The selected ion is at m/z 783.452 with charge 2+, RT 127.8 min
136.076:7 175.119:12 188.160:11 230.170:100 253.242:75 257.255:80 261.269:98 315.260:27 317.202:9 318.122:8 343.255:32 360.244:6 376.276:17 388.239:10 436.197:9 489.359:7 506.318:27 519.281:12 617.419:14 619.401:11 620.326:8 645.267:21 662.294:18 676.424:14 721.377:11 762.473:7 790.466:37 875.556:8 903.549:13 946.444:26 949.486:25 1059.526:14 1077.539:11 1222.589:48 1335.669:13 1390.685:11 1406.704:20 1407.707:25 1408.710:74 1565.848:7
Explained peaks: 376.276 [y1 +K[+229.1629]]; 489.359 [y2 +L]; 617.419 [y3 +Q]; 317.202 [b1 +[+229.1629]-S]; 388.239 [b2 +A]; 519.281 [b3 +M]; 620.326 [b4 +T]; 721.377 [b5 +T]; 949.486 [b7 +LD]; 1077.539 [b8 +Q]; 1059.526 [b8-H2O]; 360.244 [a2]; 230.170 [cleaved tag]
Proposed peptides:
1) [+229.1629]-SAMTTLDQLK[+229.1629] - 0.90
PTMs: a TMT 6/10/11-plex tag on the N-terminus and a TMT 6/10/11-plex tag on K10
Molecular formula: C62[13C]8H122N14[15N]2O21S
Calculated monoisotopic mass: 1564.8900 Da
Bonds covered: 8 of 9
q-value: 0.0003
Observed mass: 1564.889 Da

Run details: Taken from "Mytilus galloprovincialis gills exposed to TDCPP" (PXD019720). The sample material stems from Mytilus galloprovincialis. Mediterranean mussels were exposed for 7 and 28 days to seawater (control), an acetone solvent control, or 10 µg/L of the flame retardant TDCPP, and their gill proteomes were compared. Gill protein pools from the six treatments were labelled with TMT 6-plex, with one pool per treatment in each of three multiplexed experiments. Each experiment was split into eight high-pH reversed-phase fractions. Sample details: run type: fraction series; material: gills; mixed conditions: control, solvent control (acetone) and TDCPP 10 µg/L at 7 and 28 days; extract: high pH reversed-phase peptide fraction; fraction: fraction 5. Digestion: trypsin. Measurements were performed with LTQ Orbitrap Elite as the instrument.